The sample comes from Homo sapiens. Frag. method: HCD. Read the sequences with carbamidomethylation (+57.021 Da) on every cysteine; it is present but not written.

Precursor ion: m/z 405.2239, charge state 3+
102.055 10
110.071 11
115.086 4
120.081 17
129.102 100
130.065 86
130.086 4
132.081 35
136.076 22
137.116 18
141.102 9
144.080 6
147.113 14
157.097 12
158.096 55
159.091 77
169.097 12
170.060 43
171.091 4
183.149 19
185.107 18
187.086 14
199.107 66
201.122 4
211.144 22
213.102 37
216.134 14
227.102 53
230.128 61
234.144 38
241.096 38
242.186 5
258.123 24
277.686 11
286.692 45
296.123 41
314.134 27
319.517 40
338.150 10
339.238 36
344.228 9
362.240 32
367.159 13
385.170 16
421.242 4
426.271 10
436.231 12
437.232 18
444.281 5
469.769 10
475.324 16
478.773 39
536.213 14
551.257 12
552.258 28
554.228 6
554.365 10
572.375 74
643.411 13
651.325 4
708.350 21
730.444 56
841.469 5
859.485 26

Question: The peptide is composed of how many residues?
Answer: Number of residues: 11.

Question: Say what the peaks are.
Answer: {"y1": 147.11, "y2": 234.14, "y3": 362.24, "y4": 475.32, "y5": 572.38, "y5++": 286.69, "y6": 643.41, "y7": 730.44, "y8": 859.49, "y9++": 478.77, "y9+++": 319.52, "b2": 258.12, "y1-H2O": 129.10, "y1-NH3": 130.09, "y2-H2O": 216.13, "y3-H2O": 344.23, "y5-H2O": 554.37, "y5-H2O++": 277.69, "y8-H2O": 841.47, "y8-H2O++": 421.24, "y9-H2O++": 469.77, "a2": 230.13, "int(PES-H2O)": 296.12, "int(PES)": 314.13, "int(PLK)": 339.24, "int(APES)": 385.17, "int(PLKS)": 426.27, "imm E": 102.06, "imm W": 159.09}

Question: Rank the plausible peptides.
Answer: WAPESAPLKSK (confidence 0.99)